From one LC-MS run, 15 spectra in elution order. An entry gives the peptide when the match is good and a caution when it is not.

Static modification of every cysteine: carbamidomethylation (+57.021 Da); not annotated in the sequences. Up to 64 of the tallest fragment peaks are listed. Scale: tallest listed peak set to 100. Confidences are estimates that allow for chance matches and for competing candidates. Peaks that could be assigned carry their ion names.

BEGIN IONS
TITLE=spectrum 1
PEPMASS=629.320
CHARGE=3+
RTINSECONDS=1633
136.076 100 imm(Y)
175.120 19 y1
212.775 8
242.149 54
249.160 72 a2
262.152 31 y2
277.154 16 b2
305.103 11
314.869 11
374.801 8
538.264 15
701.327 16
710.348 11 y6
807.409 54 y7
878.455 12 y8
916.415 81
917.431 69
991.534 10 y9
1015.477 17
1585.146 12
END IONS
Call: YITSSAANSIAPPHVDSR, probability 0.90
PTMs: none
Source protein: Phosphoinositide phospholipase C (SMACR_07075, A0A8S8ZLH2)
Organism: Sordaria macrospora
Observed mass: 1884.938 Da

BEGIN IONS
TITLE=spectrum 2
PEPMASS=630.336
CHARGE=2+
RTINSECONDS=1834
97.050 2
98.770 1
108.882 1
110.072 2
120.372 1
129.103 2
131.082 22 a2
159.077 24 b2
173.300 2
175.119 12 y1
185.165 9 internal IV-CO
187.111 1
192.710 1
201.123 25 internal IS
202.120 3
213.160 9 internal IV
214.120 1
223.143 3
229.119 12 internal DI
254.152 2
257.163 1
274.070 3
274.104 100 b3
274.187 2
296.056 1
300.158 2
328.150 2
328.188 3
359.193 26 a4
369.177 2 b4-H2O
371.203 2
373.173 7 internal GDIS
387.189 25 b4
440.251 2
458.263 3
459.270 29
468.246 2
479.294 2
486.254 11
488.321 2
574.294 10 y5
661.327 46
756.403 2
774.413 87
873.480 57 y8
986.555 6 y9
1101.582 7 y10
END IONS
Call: TGDISIVSTNPR, probability 0.75
Observed mass: 1258.657 Da

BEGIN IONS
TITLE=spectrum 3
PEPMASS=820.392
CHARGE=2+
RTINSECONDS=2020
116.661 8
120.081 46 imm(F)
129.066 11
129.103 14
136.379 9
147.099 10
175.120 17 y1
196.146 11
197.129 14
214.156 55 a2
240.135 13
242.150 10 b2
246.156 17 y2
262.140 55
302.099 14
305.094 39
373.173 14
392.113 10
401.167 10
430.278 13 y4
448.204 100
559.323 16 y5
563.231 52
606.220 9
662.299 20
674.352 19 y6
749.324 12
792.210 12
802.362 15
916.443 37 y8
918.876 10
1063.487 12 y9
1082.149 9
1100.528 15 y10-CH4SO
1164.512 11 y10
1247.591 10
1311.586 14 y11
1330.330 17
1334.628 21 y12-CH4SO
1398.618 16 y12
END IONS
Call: QLSFTM(+15.99)NQDEAIAR, probability 0.99
PTMs: oxidation on M6
Source protein: Heat shock protein Hsp88 (SMACR_01721, A0A8S8ZYJ1)
Organism: Sordaria macrospora
Observed mass: 1638.769 Da

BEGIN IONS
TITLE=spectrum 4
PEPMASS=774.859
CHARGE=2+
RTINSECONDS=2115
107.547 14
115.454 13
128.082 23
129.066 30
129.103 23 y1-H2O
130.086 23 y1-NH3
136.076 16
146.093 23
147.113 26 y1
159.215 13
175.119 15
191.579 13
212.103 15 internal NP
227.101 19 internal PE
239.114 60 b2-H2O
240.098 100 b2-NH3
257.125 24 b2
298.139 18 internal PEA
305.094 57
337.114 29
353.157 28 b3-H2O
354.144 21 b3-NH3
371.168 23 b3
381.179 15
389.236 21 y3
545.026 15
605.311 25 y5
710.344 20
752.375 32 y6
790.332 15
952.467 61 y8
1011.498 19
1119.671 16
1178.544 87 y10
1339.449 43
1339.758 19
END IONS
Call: QQNPEAEFSELEK, probability 0.90
PTMs: none
Source protein: cysteine--tRNA ligase (SMACR_03362, A0A8S8ZV43)
Organism: Sordaria macrospora
Observed mass: 1547.703 Da

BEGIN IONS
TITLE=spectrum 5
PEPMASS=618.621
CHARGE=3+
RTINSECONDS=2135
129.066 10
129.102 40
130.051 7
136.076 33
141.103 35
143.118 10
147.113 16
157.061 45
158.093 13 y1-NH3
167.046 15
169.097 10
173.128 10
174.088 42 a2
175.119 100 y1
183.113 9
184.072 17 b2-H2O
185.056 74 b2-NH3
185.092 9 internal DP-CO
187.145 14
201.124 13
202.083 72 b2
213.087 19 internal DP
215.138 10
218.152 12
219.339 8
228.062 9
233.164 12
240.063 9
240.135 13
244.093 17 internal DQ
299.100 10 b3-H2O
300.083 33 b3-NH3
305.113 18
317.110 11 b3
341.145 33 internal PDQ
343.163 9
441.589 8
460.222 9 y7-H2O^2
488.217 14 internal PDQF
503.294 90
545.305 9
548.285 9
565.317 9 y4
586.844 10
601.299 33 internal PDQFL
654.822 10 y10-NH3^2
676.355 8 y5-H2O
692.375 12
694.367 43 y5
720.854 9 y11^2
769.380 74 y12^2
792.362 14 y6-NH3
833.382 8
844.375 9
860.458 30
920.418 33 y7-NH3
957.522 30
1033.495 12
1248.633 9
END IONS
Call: NSDPDQFLQDESFRR, probability 0.90
PTMs: none
Source protein: Zn(2)-C6 fungal-type domain-containing protein (SMACR_09436, A0A8S8ZFT0)
Organism: Sordaria macrospora
Observed mass: 1852.841 Da

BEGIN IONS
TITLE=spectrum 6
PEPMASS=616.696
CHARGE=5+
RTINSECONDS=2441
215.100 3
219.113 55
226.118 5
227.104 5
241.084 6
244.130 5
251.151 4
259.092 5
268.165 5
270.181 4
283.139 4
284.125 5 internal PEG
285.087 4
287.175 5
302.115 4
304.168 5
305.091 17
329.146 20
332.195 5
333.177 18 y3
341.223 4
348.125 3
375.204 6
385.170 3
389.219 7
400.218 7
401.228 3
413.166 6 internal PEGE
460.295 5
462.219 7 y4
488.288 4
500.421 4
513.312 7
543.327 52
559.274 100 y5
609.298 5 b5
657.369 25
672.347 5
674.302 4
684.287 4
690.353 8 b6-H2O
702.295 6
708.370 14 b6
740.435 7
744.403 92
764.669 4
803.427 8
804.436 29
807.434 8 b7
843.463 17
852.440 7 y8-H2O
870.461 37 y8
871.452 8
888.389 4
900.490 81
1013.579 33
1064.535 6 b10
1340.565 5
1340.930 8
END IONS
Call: EKDHVVVEGAEEWDDDDKLPTIPEGEK, probability 0.90
PTMs: none
Source protein: Eukaryotic translation initiation factor 3 subunit C (NIP1, A0A8S8ZJD4)
Organism: Sordaria macrospora
Observed mass: 3078.444 Da
Likely co-fragmented peptide: FALGVSNPSALR (2+, m/z 616.35): b2 (219.11) | b3 (332.20) | b4 (389.22) | b5 (488.29) | y5 (543.33) | y6 (657.37) | y7 (744.40) | y8 (843.46) | y9 (900.49) | y10 (1013.58)

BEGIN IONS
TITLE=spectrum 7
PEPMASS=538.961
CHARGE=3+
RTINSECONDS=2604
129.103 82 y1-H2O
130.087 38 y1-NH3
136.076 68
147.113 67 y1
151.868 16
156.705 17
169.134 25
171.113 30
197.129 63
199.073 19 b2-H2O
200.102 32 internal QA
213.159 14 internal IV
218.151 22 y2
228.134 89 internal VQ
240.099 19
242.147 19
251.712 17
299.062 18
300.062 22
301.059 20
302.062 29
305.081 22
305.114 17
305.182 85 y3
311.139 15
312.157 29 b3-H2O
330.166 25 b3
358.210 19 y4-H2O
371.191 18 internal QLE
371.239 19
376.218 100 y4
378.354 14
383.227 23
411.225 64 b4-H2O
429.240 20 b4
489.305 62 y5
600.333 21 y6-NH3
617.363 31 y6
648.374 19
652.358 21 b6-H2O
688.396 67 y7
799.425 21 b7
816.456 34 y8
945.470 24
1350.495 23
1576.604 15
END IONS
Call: ESIVQLEQAQIASAK, probability 0.99
PTMs: none
Source protein: PX domain-containing protein (SMACR_00076, A0A8S8ZIT5)
Organism: Sordaria macrospora
Observed mass: 1613.861 Da

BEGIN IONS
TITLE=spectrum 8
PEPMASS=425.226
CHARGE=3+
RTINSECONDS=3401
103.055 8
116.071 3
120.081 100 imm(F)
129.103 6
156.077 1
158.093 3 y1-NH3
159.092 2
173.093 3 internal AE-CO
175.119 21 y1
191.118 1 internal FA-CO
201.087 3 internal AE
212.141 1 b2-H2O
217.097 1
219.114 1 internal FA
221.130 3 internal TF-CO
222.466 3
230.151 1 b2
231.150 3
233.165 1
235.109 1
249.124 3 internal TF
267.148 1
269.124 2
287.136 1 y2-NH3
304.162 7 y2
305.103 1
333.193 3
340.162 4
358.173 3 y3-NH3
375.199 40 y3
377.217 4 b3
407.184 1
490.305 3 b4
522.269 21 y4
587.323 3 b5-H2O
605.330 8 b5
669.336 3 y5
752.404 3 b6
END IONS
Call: KTFLDFFAER, probability 0.99
PTMs: none
Source protein: Alanine--tRNA ligase (ALA1, A0A8S8ZG11)
Organism: Sordaria macrospora
Observed mass: 1272.656 Da

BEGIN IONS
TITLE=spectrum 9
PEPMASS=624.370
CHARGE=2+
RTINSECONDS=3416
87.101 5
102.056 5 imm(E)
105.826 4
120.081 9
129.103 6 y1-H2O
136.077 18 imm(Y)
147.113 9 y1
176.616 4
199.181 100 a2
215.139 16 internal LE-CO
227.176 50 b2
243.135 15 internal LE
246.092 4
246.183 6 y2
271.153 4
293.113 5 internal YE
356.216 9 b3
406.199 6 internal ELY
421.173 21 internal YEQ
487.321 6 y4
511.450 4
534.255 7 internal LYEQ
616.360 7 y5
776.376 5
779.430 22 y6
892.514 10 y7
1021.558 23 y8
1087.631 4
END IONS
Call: LLELYEQIVK, probability 0.99
PTMs: none
Source protein: TauD/TfdA-like domain-containing protein (SMACR_05898, A0A8S9A128)
Organism: Sordaria macrospora
Observed mass: 1246.725 Da

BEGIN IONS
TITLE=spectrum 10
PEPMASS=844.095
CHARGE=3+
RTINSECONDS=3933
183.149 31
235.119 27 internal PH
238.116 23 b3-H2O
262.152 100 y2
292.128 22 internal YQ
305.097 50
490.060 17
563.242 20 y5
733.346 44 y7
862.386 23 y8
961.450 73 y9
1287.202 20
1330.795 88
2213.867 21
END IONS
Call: ASPLYQLPHFNSTIVEAVEGDSR, probability 0.60
Observed mass: 2529.263 Da

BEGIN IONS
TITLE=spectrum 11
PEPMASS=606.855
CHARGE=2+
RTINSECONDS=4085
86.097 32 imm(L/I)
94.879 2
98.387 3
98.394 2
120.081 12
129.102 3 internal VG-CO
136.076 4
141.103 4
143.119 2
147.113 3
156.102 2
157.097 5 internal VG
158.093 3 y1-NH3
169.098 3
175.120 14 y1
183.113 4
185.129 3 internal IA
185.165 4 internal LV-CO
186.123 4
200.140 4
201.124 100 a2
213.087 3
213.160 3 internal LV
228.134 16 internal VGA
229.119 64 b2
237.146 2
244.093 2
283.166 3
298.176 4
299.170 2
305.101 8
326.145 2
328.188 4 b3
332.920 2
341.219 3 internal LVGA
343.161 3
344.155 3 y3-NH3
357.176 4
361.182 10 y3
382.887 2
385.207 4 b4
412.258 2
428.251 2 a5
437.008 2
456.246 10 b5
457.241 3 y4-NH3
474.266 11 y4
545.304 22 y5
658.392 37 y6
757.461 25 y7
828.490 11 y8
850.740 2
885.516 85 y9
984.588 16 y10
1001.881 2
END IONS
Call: DLVGAVIAIGER, probability 0.99
PTMs: none
Source protein: Glutamate--cysteine ligase (SMACR_03225, A0A8S8ZUE6)
Organism: Sordaria macrospora
Observed mass: 1211.695 Da

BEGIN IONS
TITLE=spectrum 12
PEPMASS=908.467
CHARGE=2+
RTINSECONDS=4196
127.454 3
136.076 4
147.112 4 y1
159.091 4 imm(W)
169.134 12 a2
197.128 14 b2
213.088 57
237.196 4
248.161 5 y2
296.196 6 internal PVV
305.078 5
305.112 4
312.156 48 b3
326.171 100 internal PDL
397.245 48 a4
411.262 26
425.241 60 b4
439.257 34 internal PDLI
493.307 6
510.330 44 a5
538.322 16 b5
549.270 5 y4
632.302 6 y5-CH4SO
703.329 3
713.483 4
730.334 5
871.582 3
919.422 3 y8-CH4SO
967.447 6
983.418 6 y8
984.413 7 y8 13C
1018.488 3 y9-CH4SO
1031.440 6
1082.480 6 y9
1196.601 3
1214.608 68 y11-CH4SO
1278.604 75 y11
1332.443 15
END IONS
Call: VPDLIPVVSEAM(+15.99)WDTK, probability 0.99
PTMs: oxidation on M12
Source protein: Elongation factor 3 (SMACR_03040, A0A8S8ZNZ7)
Organism: Sordaria macrospora
Observed mass: 1814.919 Da

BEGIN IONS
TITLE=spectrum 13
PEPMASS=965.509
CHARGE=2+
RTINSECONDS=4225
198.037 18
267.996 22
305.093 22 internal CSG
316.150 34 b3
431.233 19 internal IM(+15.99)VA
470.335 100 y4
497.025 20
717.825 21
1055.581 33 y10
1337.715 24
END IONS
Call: SDLAEIM(+15.99)VACSGPIPLLK, probability 0.60
Observed mass: 1929.003 Da

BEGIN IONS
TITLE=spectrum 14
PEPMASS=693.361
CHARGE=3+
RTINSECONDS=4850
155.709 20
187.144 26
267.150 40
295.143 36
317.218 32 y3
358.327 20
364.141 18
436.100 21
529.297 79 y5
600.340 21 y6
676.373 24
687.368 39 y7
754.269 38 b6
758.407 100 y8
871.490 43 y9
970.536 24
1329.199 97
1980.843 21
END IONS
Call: STCEEFLQIVLASAPDGLK, probability 0.90
PTMs: only the fixed ones
Source protein: Nuclear pore complex protein Nup85 (SMACR_12117, A0A8S8ZW41)
Organism: Sordaria macrospora
Observed mass: 2077.061 Da

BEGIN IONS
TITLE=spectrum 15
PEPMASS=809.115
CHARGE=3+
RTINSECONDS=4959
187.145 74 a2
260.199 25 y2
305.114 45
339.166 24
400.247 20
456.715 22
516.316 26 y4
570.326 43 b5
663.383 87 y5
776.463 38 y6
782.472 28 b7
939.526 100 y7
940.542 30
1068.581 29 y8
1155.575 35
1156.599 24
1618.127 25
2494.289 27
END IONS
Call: TLQNILVVGGFGASEYLFQQIK, probability 0.90
PTMs: none
Source protein: Uncharacterized protein (SMACR_01267, A0A8S9A063)
Organism: Sordaria macrospora
Observed mass: 2424.323 Da

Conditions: The biological source of the sample is Sordaria macrospora. The study compares the proteomes of wild-type Sordaria macrospora sexual spores (ascospores) and vegetative mycelium to understand spore stress resistance. Three biological replicates per stage were analysed by label-free quantitative LC-MS after gel fractionation of each sample. Experimental condition: genotype: wild type; medium: SWG medium. The peptides result from digestion with trypsin. The spectra come from Q Exactive HF, and fragmentation was by HCD.